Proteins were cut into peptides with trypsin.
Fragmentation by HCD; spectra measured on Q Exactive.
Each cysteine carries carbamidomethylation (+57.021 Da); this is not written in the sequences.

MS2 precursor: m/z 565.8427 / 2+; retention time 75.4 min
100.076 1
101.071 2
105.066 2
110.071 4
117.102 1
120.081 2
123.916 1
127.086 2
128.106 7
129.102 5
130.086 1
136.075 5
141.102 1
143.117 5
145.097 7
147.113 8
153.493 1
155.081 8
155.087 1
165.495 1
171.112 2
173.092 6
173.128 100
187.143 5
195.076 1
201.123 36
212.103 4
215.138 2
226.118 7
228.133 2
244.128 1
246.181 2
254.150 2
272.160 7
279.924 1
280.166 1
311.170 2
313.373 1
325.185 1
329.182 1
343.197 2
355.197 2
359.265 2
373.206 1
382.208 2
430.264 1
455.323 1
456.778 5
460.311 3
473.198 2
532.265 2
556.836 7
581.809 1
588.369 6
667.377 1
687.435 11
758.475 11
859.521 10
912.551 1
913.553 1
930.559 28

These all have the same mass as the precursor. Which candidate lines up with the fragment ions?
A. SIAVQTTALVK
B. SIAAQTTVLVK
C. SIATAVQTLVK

C: SIATAVQTLVK. Matched fragment ions of the b and y series: 8 for A, 9 for B and 13 for C.

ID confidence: 99%
What each peak is:
y1: 147.11
y2: 246.18
y3: 359.27
y4: 460.31
y5: 588.37
y6: 687.44
y7: 758.48
y8: 859.52
y8^2: 430.26
y9: 930.56
b2: 201.12
b3: 272.16
b4: 373.21
y1-H2O: 129.10
y1-NH3: 130.09
y9-H2O: 912.55
y9-H2O^2: 456.78
b3-H2O: 254.15
b4-H2O: 355.20
a2: 173.13
precursor-H2O^2: 556.84
int(AV-CO): 143.12
int(AT-CO): 145.10
int(AT-H2O): 155.08
int(AV): 171.11
int(AT): 173.09
int(TL-CO): 187.14
int(TL): 215.14
int(ATA-H2O): 226.12
int(VQ): 228.13
int(ATA): 244.13
int(VQT-H2O): 311.17
int(QTL-H2O): 325.19
int(VQT): 329.18
int(QTL): 343.20
imm. Q: 101.07
y9-H2O+i: 913.55